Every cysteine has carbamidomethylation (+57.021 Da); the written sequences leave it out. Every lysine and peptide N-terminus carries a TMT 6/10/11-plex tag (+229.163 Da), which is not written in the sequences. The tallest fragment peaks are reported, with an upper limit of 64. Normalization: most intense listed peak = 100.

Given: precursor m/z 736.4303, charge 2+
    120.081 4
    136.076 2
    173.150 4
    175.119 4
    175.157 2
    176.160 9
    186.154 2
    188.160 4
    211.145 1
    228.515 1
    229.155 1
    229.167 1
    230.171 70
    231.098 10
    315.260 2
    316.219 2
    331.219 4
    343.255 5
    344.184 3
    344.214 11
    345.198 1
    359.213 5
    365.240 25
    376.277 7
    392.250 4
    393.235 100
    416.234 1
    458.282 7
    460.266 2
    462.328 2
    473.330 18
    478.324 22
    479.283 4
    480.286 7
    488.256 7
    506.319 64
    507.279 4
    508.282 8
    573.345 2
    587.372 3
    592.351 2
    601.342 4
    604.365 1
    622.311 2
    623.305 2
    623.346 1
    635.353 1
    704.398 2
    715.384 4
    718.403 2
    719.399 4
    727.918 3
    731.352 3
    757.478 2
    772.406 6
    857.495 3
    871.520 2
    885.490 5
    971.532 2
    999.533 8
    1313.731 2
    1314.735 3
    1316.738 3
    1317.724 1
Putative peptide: EELNGLNPK
Estimated probability: 99%
Error: +0.9 ppm; Backbone bonds with an ion: 8 of 8; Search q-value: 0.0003; Protein: Nuclear segregation protein BFR1 (BFR1, P38934); Protein positions: 172-180; Neutral mass: 1470.846 Da; Order not shown by the fragments: none
Peak labels:
ion	m/z
y1	376.277
y2	473.330
y3	587.372
y5	757.478
y6	871.520
b1	359.213
b2	488.256
b3	601.342
b4	715.384
b5	772.406
b6	885.490
b7	999.533
a1	331.219
a2	460.266
a3	573.345
a6	857.495
a7	971.532
parent-NH3^2+	727.918
intact tag	230.171

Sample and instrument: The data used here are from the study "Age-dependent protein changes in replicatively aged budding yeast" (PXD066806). This sample is of Saccharomyces cerevisiae origin. Nuclei isolated with a kit, bead-beaten in urea buffer, reduced, alkylated, methanol/chloroform precipitated, trypsin digested, C18 desalted, TMT labelled and pooled; nano C18 LC, 2 h gradient, Q Exactive HF-X, HCD MS2. Sample conditions: strain: BY4743 (diploid); material: isolated nuclei. Proteolysis: trypsin.